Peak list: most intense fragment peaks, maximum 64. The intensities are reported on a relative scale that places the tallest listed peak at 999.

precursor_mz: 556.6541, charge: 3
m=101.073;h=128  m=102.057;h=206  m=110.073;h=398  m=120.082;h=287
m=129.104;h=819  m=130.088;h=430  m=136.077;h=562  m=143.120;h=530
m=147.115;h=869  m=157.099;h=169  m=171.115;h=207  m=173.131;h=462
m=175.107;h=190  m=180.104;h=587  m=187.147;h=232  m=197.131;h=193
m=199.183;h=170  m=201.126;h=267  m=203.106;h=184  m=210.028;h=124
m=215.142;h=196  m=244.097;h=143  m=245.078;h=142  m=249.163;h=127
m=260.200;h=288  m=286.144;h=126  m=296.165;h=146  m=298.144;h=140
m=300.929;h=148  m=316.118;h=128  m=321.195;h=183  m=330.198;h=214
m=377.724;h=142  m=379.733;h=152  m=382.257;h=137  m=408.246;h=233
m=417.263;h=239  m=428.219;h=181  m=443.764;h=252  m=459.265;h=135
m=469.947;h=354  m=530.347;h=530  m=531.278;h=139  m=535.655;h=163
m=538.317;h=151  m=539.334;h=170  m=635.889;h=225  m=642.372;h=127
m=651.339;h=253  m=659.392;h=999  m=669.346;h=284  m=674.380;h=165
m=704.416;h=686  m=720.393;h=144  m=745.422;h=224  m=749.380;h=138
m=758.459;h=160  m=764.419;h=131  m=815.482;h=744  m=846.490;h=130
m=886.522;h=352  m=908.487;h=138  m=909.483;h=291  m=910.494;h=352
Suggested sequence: LM(+15.99)HGLTLAGVELNRK
Probability: 99%
Modified residues: oxidation on M2 | Calculated monoisotopic mass: 1666.9189 Da | Error: +12.9 ppm | Bond coverage: 10 of 14 | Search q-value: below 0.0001 | Protein's organism: Leuconostoc gelidum
Peak labels:
m=101.073;h=128(?)  m=102.057;h=206(imm E)  m=110.073;h=398(imm H)  m=120.082;h=287(?)
m=129.104;h=819(y1-18)  m=130.088;h=430(y1-17)  m=136.077;h=562(?)  m=143.120;h=530(int GL-28)
m=147.115;h=869(y1)  m=157.099;h=169(int GV)  m=171.115;h=207(int GL)  m=173.131;h=462(?)
m=175.107;h=190(?)  m=180.104;h=587(?)  m=187.147;h=232(int LT-28)  m=197.131;h=193(b2-64)
m=199.183;h=170(?)  m=201.126;h=267(?)  m=203.106;h=184(?)  m=210.028;h=124(?)
m=215.142;h=196(int LT)  m=244.097;h=143(?)  m=245.078;h=142(?)  m=249.163;h=127(?)
m=260.200;h=288(?)  m=286.144;h=126(int GVE)  m=296.165;h=146(?)  m=298.144;h=140(?)
m=300.929;h=148(?)  m=316.118;h=128(?)  m=321.195;h=183(y5-18(2+))  m=330.198;h=214(y5(2+))
m=377.724;h=142(?)  m=379.733;h=152(y6(2+))  m=382.257;h=137(?)  m=408.246;h=233(y7(2+))
m=417.263;h=239(y3)  m=428.219;h=181(?)  m=443.764;h=252(y8(2+))  m=459.265;h=135(?)
m=469.947;h=354(y13(3+))  m=530.347;h=530(y4)  m=531.278;h=139(?)  m=535.655;h=163(?)
m=538.317;h=151(?)  m=539.334;h=170(?)  m=635.889;h=225(y12(2+))  m=642.372;h=127(?)
m=651.339;h=253(b6-18)  m=659.392;h=999(y5)  m=669.346;h=284(b6)  m=674.380;h=165(?)
m=704.416;h=686(y13(2+))  m=720.393;h=144(?)  m=745.422;h=224(?)  m=749.380;h=138(?)
m=758.459;h=160(y6)  m=764.419;h=131(b7-18)  m=815.482;h=744(y7)  m=846.490;h=130(b9-64)
m=886.522;h=352(y8)  m=908.487;h=138(?)  m=909.483;h=291(?)  m=910.494;h=352(b9)

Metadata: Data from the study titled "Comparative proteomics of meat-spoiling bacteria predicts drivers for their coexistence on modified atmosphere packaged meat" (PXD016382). Sample details: material: bacterial cells; medium: meat simulation medium; time: exponential growth phase. Protease used: trypsin. Spectra were recorded on Q Exactive HF-X using HCD fragmentation.